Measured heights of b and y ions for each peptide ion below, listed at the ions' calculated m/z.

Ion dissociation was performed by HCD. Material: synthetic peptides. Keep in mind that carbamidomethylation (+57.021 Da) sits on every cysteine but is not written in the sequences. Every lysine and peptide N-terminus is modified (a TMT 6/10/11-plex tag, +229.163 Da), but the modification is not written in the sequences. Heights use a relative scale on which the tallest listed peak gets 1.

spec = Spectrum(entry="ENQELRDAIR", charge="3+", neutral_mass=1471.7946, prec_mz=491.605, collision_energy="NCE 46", mz_array=[175.12, 288.20, 315.69, 359.21, 359.24, 372.23, 436.75, 473.26, 474.27, 500.27, 500.78, 557.79, 593.31, 601.31, 730.36, 843.44, 1114.57], intensity_array=[1.000, 0.110, 0.030, 0.160, 0.470, 0.200, 0.010, 0.460, 0.450, 0.060, 0.050, 0.400, 0.040, 0.320, 0.200, 0.040, 0.030], label=["y(1)", "y(2)", "y(5)^2", "b(1)", "y(3)", "y(6)^2", "y(7)^2", "b(2)", "y(4)", "b(6)^2", "y(8)^2", "b(7)^2", "b(8)^2", "b(3)", "b(4)", "b(5)", "b(7)"])

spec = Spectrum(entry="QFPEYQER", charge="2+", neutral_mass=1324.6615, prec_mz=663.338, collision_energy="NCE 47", mz_array=[175.12, 304.16, 358.23, 432.22, 505.30, 595.28, 602.35, 724.33, 731.39, 821.38, 894.46, 968.45], intensity_array=[0.730, 0.090, 1.000, 0.050, 0.600, 0.230, 0.020, 0.020, 0.260, 0.130, 0.020, 0.050], label=["y(1)", "y(2)", "b(1)", "y(3)", "b(2)", "y(4)", "b(3)", "y(5)", "b(4)", "y(6)", "b(5)", "y(7)"])

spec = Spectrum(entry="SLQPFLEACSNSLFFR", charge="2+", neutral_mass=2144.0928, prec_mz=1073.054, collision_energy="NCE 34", mz_array=[175.12, 317.20, 322.19, 430.29, 469.26, 558.34, 582.34, 655.40, 669.37, 783.41, 794.38, 802.47, 870.45, 915.55, 1030.48, 1044.59, 1101.51, 1115.63, 1230.56, 1275.66, 1343.64, 1490.71, 1587.76, 1715.82], intensity_array=[0.090, 0.270, 0.030, 0.420, 0.040, 1.000, 0.020, 0.030, 0.020, 0.020, 0.020, 0.100, 0.040, 0.090, 0.040, 0.110, 0.140, 0.050, 0.090, 0.010, 0.050, 0.020, 0.230, 0.020], label=["y(1)", "b(1)", "y(2)", "b(2)", "y(3)", "b(3)", "y(4)", "b(4)", "y(5)", "y(6)", "y(13)^2", "b(5)", "y(7)", "b(6)", "y(8)", "b(7)", "y(9)", "b(8)", "y(10)", "b(9)", "y(11)", "y(12)", "y(13)", "y(14)"])

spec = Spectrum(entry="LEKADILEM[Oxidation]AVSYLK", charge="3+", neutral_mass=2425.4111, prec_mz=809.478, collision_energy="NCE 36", mz_array=[343.25, 376.28, 415.28, 450.80, 489.36, 508.31, 564.86, 621.40, 652.42, 685.92, 739.46, 759.44, 794.95, 838.52, 844.49, 888.00, 909.56, 1015.62, 1056.60, 1128.70, 1185.64, 1241.79, 1298.72, 1370.83], intensity_array=[0.090, 0.400, 0.020, 0.040, 0.300, 1.000, 0.270, 0.330, 0.240, 0.640, 0.670, 0.390, 0.270, 0.250, 0.090, 0.050, 0.190, 0.090, 0.050, 0.040, 0.030, 0.060, 0.020, 0.050], label=["b(1)", "y(1)", "b(3)^2", "b(4)^2", "y(2)", "b(5)^2", "b(6)^2", "b(7)^2", "y(3)", "b(8)^2", "y(4)", "b(9)^2", "b(10)^2", "y(5)", "b(11)^2", "b(12)^2", "y(6)", "b(5)", "y(7)", "b(6)", "y(8)", "b(7)", "y(9)", "b(8)"])

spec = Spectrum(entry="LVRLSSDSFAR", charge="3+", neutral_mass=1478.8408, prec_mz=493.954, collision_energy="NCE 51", mz_array=[175.12, 246.16, 299.72, 343.25, 393.22, 399.77, 442.32, 480.26, 500.80, 595.28, 682.32, 769.35, 882.43, 1000.60], intensity_array=[0.870, 0.090, 0.100, 1.000, 0.070, 0.020, 0.370, 0.460, 0.340, 0.050, 0.060, 0.090, 0.060, 0.050], label=["y(1)", "y(2)", "b(3)^2", "b(1)", "y(3)", "b(5)^2", "b(2)", "y(4)", "b(7)^2", "y(5)", "y(6)", "y(7)", "y(8)", "b(7)"])

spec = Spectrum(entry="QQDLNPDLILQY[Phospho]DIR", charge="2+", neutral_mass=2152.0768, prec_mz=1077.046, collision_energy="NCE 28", mz_array=[175.12, 288.20, 358.23, 403.23, 486.29, 601.31, 714.40, 774.32, 828.44, 887.40, 1000.49, 1040.52, 1113.57, 1153.61, 1266.69, 1325.65, 1379.77, 1439.69, 1552.78, 1865.89], intensity_array=[0.280, 1.000, 0.200, 0.100, 0.150, 0.810, 0.170, 0.160, 0.790, 0.250, 0.160, 0.590, 0.420, 0.150, 0.190, 0.600, 0.110, 0.150, 0.330, 0.200], label=["y(1)", "y(2)", "b(1)", "y(3)", "b(2)", "b(3)", "b(4)", "y(5)", "b(5)", "y(6)", "y(7)", "b(7)", "y(8)", "b(8)", "b(9)", "y(10)", "b(10)", "y(11)", "y(12)", "b(13)"])

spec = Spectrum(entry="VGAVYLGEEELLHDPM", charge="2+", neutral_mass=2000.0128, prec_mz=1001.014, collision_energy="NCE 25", mz_array=[247.11, 329.24, 362.14, 457.30, 499.20, 556.37, 612.28, 719.43, 725.37, 820.45, 832.51, 877.96, 889.53, 926.49, 1018.58, 1147.62, 1276.66, 1389.75, 1502.83], intensity_array=[0.030, 0.030, 0.030, 0.020, 0.140, 0.050, 0.030, 0.040, 0.020, 0.190, 0.050, 1.000, 0.010, 0.010, 0.030, 0.010, 0.040, 0.040, 0.050], label=["y(2)", "b(1)", "y(3)", "b(3)", "y(4)", "b(4)", "y(5)", "b(5)", "y(6)", "b(13)^2", "b(6)", "b(14)^2", "b(7)", "b(15)^2", "b(8)", "b(9)", "b(10)", "b(11)", "b(12)"])

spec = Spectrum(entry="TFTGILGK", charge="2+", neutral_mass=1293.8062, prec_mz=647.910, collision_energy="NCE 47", mz_array=[330.24, 331.22, 376.28, 433.30, 478.29, 546.38, 579.33, 636.36, 659.47, 716.49, 749.44, 817.53, 862.52, 919.55, 964.60], intensity_array=[0.030, 0.880, 0.580, 0.780, 0.470, 0.520, 0.360, 1.000, 0.090, 0.220, 0.290, 0.110, 0.110, 0.030, 0.080], label=["y(4)^2", "b(1)", "y(1)", "y(2)", "b(2)", "y(3)", "b(3)", "b(4)", "y(4)", "y(5)", "b(5)", "y(6)", "b(6)", "b(7)", "y(7)"])

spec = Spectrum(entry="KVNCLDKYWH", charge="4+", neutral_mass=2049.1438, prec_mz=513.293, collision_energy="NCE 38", mz_array=[156.08, 294.22, 342.16, 343.75, 400.77, 431.74, 480.79, 515.98, 537.33, 570.34, 587.43, 594.84, 632.37, 773.47, 855.00, 977.50, 1188.68], intensity_array=[1.000, 0.060, 0.080, 0.050, 0.140, 0.020, 0.180, 0.540, 0.030, 0.370, 0.030, 0.410, 0.100, 0.030, 0.020, 0.010, 0.020], label=["y(1)", "b(1)^2", "y(2)", "b(2)^2", "b(3)^2", "y(4)^2", "b(4)^2", "b(7)^3", "b(5)^2", "b(8)^3", "b(1)", "b(6)^2", "b(9)^3", "b(7)^2", "b(8)^2", "y(5)", "b(6)"])

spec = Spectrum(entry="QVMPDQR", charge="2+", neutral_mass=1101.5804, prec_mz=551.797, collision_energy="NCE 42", mz_array=[175.12, 303.18, 358.23, 457.30, 515.26, 588.34, 646.30, 745.37, 800.42], intensity_array=[0.260, 1.000, 0.310, 0.320, 0.050, 0.210, 0.030, 0.060, 0.160], label=["y(1)", "y(2)", "b(1)", "b(2)", "y(4)", "b(3)", "y(5)", "y(6)", "b(5)"])